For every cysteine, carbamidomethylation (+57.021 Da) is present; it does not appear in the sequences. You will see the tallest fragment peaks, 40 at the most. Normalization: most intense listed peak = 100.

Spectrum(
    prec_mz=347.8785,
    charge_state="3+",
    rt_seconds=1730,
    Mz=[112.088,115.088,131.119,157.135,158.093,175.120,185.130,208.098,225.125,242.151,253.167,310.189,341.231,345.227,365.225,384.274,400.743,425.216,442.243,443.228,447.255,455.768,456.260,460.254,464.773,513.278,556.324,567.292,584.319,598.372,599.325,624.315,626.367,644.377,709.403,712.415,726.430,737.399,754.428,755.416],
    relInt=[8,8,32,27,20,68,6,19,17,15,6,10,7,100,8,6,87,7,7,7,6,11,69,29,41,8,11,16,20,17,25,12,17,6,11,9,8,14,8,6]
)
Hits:
1. LQAIRDGLR: 99%
PTMs: none; Formula: C44H80N16O13; Matched intensity: 73%; Taxon: Homo sapiens; Observed mass: 1040.614 Da
Explained peaks: R-NH3 immonium at 112.09, internal-AI-CO at 157.14, y1-NH3 at 158.09, y1 at 175.12, internal-AI at 185.13, b2-NH3 at 225.13, b2 at 242.15, internal-AIR at 341.23, y3 at 345.23, y6^2 at 365.23, y7^2 at 400.74, y4-H2O at 442.24, y4-NH3 at 443.23, y8-H2O^2 at 455.77, y8-NH3^2 at 456.26, y4 at 460.25, y8^2 at 464.77, y5-NH3 at 599.33, y6-NH3 at 712.42, a7 at 726.43, b7-NH3 at 737.40, b7 at 754.43

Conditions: Taxonomy: Homo sapiens. The proteins had been digested by trypsin. Spectra were acquired by HCD fragmentation.